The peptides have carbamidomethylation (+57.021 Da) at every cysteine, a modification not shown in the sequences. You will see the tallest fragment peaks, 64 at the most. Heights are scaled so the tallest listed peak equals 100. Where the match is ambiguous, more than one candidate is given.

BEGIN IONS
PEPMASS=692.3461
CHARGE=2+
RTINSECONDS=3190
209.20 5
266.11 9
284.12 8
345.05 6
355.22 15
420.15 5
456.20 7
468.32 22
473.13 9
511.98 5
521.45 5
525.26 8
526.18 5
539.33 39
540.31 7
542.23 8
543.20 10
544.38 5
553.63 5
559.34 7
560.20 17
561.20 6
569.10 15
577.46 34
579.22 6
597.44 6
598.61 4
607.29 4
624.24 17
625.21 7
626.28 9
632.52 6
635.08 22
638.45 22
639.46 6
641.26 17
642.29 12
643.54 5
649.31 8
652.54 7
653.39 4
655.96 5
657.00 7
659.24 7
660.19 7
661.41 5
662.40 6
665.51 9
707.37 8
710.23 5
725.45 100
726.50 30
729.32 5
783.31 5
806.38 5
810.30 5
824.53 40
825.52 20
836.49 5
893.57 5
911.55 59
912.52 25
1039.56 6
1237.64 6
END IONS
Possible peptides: {"DDNQSVSVALAHK": "99%"}
PTMs: none; Calculated monoisotopic mass: 1382.6790 Da; Precursor error: -1.0 ppm; Protein: Fatty acid synthase subunit alpha (fas2, Q10289); Order not fixed by the main ion series: none
Assigned peaks:
266.11 y2-H2O
284.12 y2
345.05 b3
355.22 y3
468.32 y4
473.13 b4
539.33 y5
540.31 y5 13C
542.23 b5-H2O
543.20 b5-NH3
544.38 b5-NH3 13C
560.20 b5
561.20 b5 13C
577.46 y11 2+
635.08 y12 2+
638.45 y6
639.46 y6 13C
641.26 b6-H2O
659.24 b6
707.37 y7-H2O
725.45 y7
726.50 y7 13C
729.32 b7-NH3
824.53 y8
825.52 y8 13C
893.57 y9-H2O
911.55 y9
912.52 y9 13C
1039.56 y10
1237.64 b12

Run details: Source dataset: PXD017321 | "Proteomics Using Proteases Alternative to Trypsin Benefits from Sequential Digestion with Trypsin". Source organism: Schizosaccharomyces pombe OY26. Sample conditions: strain: oy26; material: whole cell lysate; extract: in-gel digest with AspN. Digested with Asp-N. How were the spectra acquired? On LTQ Orbitrap Elite, using CID. Fragment m/z values are accurate only to about 0.5.